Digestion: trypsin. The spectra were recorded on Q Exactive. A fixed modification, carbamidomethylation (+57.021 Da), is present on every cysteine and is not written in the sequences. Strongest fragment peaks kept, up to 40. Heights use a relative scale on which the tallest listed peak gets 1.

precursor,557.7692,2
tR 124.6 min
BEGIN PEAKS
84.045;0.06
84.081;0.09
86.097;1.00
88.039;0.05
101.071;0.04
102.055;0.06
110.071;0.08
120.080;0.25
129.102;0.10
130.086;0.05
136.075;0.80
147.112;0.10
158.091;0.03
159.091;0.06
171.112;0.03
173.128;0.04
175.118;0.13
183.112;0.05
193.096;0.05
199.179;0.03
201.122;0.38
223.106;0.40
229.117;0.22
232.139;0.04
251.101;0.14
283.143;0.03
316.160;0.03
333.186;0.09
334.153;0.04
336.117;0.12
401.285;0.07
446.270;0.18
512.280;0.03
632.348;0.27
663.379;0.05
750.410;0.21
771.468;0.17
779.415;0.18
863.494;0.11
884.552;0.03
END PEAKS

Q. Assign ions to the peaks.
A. 175.118: y1 +R; 232.139: y2 +G; 333.186: y3 +T; 446.270: y4 +I; 632.348: y5 +W; 779.415: y6 +F; 336.117: b3 +DGY; 158.091: y1-NH3; 316.160: y3-NH3; 88.039: a1; 334.153: int. FW; 86.097: imm L/I; 120.080: imm F; 136.075: imm Y; 159.091: imm W

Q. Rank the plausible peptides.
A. DGYFWITGR (almost certain)
Further peaks fit a co-eluting peptide: SYISFDILR, charge 2, m/z 557.30; its peaks: 251.101: b2; 401.285: y3; 663.379: y5; 750.410: y6; 863.494: y7